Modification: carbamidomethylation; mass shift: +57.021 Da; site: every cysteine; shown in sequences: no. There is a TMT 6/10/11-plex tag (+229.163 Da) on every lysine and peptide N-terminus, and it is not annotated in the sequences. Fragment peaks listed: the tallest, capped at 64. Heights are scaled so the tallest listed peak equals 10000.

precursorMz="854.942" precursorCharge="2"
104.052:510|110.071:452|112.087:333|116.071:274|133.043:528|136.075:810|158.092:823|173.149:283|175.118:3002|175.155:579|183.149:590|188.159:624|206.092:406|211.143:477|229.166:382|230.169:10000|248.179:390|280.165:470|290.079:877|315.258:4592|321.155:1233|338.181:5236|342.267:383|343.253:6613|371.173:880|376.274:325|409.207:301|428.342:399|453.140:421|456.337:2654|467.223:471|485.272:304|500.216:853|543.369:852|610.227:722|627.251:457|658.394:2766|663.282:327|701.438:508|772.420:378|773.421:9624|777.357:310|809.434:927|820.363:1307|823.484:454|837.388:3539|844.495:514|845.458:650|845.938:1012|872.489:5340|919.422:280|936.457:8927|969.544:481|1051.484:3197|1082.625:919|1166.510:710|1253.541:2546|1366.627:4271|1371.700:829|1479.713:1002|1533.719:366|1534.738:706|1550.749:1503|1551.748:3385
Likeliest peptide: ILSDDVPICEYR (99%)
Calculated mass: 1707.8705 Da; Intensity explained: 85%; Backbone bonds with an ion: 11 of 11; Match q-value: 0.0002; Precursor neutral mass: 1707.869 Da; Stretches of unproven order: none
Fragment assignments: 175.118 (y(1)); 338.181 (y(2)); 467.223 (y(3)); 627.251 (y(4)); 837.388 (y(6)); 936.457 (y(7)); 1051.484 (y(8)); 1166.510 (y(9)); 1253.541 (y(10)); 1366.627 (y(11)); 343.253 (b(1)); 456.337 (b(2)); 543.369 (b(3)); 658.394 (b(4)); 773.421 (b(5)); 872.489 (b(6)); 969.544 (b(7)); 1082.625 (b(8)); 1371.700 (b(10)); 158.092 (y(1)-NH3); 321.155 (y(2)-NH3); 610.227 (y(4)-NH3); 820.363 (y(6)-NH3); 919.422 (y(7)-NH3); 315.258 (a(1)); 428.342 (a(2)); 844.495 (a(6)); 845.938 (parent-H2O²⁺); 183.149 (internal PI-CO); 211.143 (internal PI); 290.079 (internal CE); 371.173 (internal PIC); 453.140 (internal CEY); 500.216 (internal PICE); 663.282 (internal PICEY); 112.087 (imm. R-NH3); 133.043 (imm. C(cam)); 136.075 (imm. Y); 230.169 (cleaved tag)

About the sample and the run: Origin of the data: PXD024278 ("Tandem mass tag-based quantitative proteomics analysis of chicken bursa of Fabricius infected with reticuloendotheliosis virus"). The specimen is from Gallus gallus. Recorded for this sample: strain: specific-pathogen-free chicken; material: bursa of Fabricius; fraction: 5. Cleaved with trypsin. Spectra were recorded on Q Exactive Plus using HCD fragmentation.